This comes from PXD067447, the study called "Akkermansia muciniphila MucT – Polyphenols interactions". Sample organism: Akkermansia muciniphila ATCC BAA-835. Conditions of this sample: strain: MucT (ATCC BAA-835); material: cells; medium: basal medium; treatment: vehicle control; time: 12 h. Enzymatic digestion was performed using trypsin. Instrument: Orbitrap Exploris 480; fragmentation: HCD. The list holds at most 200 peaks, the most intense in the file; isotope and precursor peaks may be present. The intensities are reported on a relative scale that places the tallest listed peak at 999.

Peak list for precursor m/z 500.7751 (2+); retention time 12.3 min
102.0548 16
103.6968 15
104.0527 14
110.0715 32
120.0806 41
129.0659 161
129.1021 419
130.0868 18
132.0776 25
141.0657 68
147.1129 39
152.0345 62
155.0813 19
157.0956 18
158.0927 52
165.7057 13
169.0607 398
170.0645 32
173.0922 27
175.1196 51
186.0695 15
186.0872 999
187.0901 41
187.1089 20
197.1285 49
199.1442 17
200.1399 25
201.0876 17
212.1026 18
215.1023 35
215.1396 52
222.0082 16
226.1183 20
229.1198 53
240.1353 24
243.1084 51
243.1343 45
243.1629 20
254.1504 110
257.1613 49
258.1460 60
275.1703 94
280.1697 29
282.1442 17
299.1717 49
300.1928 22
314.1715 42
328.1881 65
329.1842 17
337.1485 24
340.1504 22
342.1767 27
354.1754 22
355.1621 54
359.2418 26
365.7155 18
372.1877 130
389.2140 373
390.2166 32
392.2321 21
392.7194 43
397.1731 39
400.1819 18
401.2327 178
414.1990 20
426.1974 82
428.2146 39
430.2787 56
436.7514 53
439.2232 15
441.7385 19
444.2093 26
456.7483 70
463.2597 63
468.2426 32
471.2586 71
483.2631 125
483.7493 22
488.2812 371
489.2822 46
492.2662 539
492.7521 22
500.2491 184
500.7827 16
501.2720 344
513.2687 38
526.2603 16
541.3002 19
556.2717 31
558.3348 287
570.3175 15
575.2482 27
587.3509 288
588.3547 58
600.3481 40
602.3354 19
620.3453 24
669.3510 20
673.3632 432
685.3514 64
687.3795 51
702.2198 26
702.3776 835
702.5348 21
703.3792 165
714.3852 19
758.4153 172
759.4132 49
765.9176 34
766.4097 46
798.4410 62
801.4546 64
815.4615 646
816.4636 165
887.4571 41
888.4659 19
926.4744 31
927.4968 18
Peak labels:
y1: 147.11
y2: 275.17
y3: 389.21
y4: 488.28
y5: 587.35
y6: 702.38
y7: 815.46
b2: 186.09
b3: 299.17
b4: 414.20
b5: 513.27
y1-H2O: 129.10
y1-NH3: 130.09
y2-H2O: 257.16
y2-NH3: 258.15
y3-NH3: 372.19
y4-NH3: 471.26
y6-NH3: 685.35
y7-NH3: 798.44
y8-H2O(2+): 463.26
b2-NH3: 169.06
b3-NH3: 282.14
b4-NH3: 397.17
a2: 158.09
prec-NH3(2+): 492.27
internal-DV-CO: 187.11
internal-VV: 199.14
internal-DV: 215.10
internal-ID: 229.12
internal-NQ: 243.11
internal-DVV: 314.17
internal-IDV: 328.19
internal-VNQ: 342.18
internal-DVVN: 428.21
b2-NH3 isotope: 170.06
b2 isotope: 187.09
y3 isotope: 390.22
y4 isotope: 489.28
y5 isotope: 588.35
y6 isotope: 703.38
y7 isotope: 816.46
Best match: GQIDVVNQK
Confidence in the match: very high
Not ruled out: nothing close
Chemical formula: C42H73N13O15 | Precursor mass error: +0.7 ppm | Bonds covered: 7 of 8 | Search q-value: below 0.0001 | From protein: Elongation factor G (fusA, B2UMU2) | Protein's organism: Akkermansia muciniphila | Observed mass: 999.536 Da